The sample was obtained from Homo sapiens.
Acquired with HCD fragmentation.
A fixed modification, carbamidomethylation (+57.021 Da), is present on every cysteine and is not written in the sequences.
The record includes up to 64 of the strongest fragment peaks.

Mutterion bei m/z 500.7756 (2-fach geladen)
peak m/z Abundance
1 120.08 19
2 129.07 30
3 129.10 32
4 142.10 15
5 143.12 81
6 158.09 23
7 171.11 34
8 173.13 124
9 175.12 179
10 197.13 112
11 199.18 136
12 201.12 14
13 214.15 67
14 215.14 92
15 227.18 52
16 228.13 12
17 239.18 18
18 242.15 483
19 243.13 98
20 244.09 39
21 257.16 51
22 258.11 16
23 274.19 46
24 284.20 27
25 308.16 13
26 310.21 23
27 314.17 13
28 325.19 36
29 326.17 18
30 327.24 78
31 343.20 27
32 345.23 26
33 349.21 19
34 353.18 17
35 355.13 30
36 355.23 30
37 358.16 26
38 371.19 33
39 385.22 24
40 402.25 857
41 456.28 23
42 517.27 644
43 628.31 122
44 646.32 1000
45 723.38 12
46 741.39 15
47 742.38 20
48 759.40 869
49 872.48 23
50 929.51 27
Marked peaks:
175.12: y1
274.19: y2
345.23: y3
402.25: y4
517.27: y5
646.32: y6
759.40: y7
872.48: y8
929.51: y9
129.07: b2
242.15: b3
355.23: b4
158.09: y1-NH3
257.16: y2-NH3
385.22: y4-NH3
628.31: y6-H2O
741.39: y7-H2O
742.38: y7-NH3
214.15: a3
327.24: a4
143.12: internal GI-CO
171.11: internal GI
199.18: internal IL-CO
215.14: internal LE-CO
227.18: internal IL
228.13: internal GAV
243.13: internal LE
244.09: internal N[+0.9840]GA
284.20: internal GIL
358.16: internal LEN[+0.9840]
Interpretation: AGILEN[+0.9840]GAVR, probability 99%
Mods: deamidation on N6 | Share of listed intensity explained: 89% | Bond coverage: 9 of 9 | Protein: Beta-2-glycoprotein 1 (APOH, P02749) | Location: 87-96 | Protein's organism: Homo sapiens | Neutral mass: 999.537 Da | Residues the ladder does not order: none